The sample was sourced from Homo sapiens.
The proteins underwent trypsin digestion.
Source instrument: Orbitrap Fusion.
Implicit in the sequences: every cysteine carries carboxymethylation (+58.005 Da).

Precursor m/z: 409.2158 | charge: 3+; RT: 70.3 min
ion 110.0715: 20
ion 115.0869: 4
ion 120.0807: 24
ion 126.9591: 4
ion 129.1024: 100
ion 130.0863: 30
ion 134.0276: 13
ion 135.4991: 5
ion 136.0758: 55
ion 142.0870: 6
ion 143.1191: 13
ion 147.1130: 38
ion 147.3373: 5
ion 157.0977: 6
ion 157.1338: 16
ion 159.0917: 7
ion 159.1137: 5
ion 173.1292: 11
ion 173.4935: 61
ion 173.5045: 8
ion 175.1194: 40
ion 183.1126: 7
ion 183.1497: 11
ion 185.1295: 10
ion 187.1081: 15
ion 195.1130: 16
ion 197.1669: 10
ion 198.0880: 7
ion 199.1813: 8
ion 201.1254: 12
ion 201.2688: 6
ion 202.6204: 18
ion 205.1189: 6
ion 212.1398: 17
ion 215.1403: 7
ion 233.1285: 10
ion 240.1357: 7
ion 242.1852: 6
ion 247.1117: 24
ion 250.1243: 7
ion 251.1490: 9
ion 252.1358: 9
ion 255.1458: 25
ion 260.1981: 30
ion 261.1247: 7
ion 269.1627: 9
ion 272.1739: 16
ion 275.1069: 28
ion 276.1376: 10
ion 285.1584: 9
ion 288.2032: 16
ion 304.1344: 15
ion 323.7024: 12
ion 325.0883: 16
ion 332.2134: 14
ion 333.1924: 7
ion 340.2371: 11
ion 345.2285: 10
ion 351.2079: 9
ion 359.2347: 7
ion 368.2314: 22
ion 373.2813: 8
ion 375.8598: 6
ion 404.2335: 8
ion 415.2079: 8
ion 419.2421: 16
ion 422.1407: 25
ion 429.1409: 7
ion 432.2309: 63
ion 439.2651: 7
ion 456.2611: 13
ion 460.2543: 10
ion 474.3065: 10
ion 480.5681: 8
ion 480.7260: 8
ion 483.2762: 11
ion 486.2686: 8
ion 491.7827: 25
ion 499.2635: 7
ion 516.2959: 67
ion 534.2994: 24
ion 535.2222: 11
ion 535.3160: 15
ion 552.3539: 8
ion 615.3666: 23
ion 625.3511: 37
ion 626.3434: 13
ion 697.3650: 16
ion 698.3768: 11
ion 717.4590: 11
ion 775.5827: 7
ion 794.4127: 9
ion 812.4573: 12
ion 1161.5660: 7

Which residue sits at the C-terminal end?
Lysine (K).

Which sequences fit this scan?
KM[+15.9949]GVPYCIIK (firm)

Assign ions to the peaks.
y1 147.1130, y2 260.1981, y3 373.2813, y4 534.2994, y5 697.3650, y6 794.4127, b2 276.1376, b4 432.2309, y1-H2O 129.1024, y1-NH3 130.0863, y2-H2O 242.1852, b2-CH4SO 212.1398, b3-CH4SO 269.1627, b4-CH4SO 368.2314, b4-NH3 415.2079, a4 404.2335, imm. Y 136.0758

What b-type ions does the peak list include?
b2 and b4.

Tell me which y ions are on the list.
y1, y2, y3, y4, y5 and y6.